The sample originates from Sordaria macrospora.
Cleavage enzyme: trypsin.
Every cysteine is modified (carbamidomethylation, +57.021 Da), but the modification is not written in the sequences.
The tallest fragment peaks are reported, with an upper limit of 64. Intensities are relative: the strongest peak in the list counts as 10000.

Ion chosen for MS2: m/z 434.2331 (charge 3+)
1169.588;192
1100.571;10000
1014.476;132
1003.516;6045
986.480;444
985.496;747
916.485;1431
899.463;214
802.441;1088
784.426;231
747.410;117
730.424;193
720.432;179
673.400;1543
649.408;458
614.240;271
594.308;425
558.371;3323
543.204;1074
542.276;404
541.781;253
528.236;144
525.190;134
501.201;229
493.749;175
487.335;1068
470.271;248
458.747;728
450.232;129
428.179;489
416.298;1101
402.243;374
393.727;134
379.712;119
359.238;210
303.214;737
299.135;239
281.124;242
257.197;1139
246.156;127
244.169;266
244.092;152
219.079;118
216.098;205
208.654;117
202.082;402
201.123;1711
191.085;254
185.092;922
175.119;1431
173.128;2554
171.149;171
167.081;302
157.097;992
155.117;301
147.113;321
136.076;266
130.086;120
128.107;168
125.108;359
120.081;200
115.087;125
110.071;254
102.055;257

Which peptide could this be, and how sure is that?
1. LSPSNEDAAIKR [99%]

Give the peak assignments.
- imm E, 102.055
- int. SP-CO, 157.097
- int. SP-H2O, 167.081
- a2+, 173.128
- y1+, 175.119
- int. SP, 185.092
- b2+, 201.123
- int. SN, 202.082
- y3++, 208.654
- int. NE-CO, 216.098
- int. NE, 244.092
- y4++, 244.169
- int. PSN-H2O, 281.124
- int. PSN, 299.135
- y2+, 303.214
- y3+, 416.298
- int. PSNE, 428.179
- y8-NH3++, 450.232
- y8++, 458.747
- y4+, 487.335
- y9-NH3++, 493.749
- y10-H2O++, 541.781
- y10-NH3++, 542.276
- int. PSNED, 543.204
- y5+, 558.371
- y11++, 594.308
- int. PSNEDA, 614.240
- y6+, 673.400
- y7-H2O+, 784.426
- y7+, 802.441
- y8-NH3+, 899.463
- y8+, 916.485
- y9-H2O+, 985.496
- y9+, 1003.516
- y10+, 1100.571
- y11-H2O+, 1169.588

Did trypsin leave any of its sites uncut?
The missed-cleavage count is 1, with no cut after K11.

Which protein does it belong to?
Protein kinase domain-containing protein (SMACR_04408, A0A8S8ZN98), residues 54 to 65.

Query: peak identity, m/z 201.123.
Ion b2+ is the peak at m/z 201.123: the first 2 residues (LS), charge 1+.

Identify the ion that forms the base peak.
That peak, m/z 1100.571, is y10+: the last 10 residues (PSNEDAAIKR), charge 1+.